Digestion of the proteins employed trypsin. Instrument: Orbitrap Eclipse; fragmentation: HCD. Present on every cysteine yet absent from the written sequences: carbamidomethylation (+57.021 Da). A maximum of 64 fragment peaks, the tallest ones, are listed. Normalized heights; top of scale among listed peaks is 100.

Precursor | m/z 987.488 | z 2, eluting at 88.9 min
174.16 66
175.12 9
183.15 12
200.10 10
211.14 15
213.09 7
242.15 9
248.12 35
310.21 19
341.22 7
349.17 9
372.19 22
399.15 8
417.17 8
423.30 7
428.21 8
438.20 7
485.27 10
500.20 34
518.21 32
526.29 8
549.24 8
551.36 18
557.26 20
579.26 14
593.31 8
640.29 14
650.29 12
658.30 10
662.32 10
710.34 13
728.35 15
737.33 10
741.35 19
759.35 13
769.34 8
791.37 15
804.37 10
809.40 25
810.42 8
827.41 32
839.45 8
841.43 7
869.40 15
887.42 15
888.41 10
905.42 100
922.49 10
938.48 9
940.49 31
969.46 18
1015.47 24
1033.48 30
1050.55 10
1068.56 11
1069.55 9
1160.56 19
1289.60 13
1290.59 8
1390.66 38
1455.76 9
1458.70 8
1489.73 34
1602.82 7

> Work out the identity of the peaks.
{"y1+": 175.12, "y4+": 549.24, "y5+": 662.32, "y6+": 791.37, "y9+": 1160.56, "y10+": 1289.60, "y11+": 1390.66, "y12+": 1489.73, "y13+": 1602.82, "b4+": 372.19, "b5+": 485.27, "y7-NH3+": 887.42, "y8-NH3+": 1015.47, "int QIV": 341.22}

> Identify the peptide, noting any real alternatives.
{"TAAQIVTEQQLELMQDR": "90%"}

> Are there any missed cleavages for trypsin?
No, none.

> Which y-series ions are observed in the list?
y1, y4, y5, y6, y9, y10, y11, y12 and y13.